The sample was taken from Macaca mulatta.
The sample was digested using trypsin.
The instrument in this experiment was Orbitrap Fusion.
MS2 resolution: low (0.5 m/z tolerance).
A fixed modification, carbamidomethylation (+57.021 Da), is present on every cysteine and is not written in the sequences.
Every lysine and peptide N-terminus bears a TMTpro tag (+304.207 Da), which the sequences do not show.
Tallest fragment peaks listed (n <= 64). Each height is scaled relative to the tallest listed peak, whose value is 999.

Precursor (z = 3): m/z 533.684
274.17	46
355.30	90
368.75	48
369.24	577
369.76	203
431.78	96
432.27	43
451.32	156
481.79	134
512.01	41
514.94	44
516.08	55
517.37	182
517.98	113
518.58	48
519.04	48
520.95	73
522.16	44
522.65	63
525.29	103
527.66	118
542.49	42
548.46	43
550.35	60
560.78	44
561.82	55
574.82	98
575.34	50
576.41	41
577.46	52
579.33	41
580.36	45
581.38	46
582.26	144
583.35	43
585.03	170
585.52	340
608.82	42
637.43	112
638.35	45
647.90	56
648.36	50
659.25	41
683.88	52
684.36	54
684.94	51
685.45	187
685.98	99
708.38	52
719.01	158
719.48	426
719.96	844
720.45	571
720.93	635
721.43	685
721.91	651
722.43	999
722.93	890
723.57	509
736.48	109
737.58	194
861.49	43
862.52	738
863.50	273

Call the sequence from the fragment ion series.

The precursor is at m/z 533.684, its charge is 3+, and its neutral mass is 1598.030 Da.

y series, C-terminal end first, starting from the mass of water plus a proton (19.018):
y1 451.32: +432.30 = K(+304.21)
y2 550.35: +99.03 = V
y3 637.43: +87.08 = S
y4 708.38: +70.95 = A
y6 862.52: +154.14 = a mass that would fit G + P
Mass difference, last y ion to MH+: 736.52 = K(+304.21) with the terminal +304.21

The steps fix K<gap 154.14>ASVK, where a mass stands for residues that they leave open.

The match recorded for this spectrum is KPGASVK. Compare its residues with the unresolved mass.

Gap 154.14 -> PG (154.074)
Peptide mass: 1598.034 Da (calculated).

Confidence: 98%
Fragment ions: y1 at 451.32, y2 at 550.35, y3 at 637.43, y4 at 708.38, y6 at 862.52, y6^2 at 431.78, b1 at 737.58, b1^2 at 369.24, b4^2 at 481.79, b5^2 at 525.29, b6^2 at 574.82, parent-H2O^3 at 527.66, y3 M+1 at 638.35, y6 M+1 at 863.50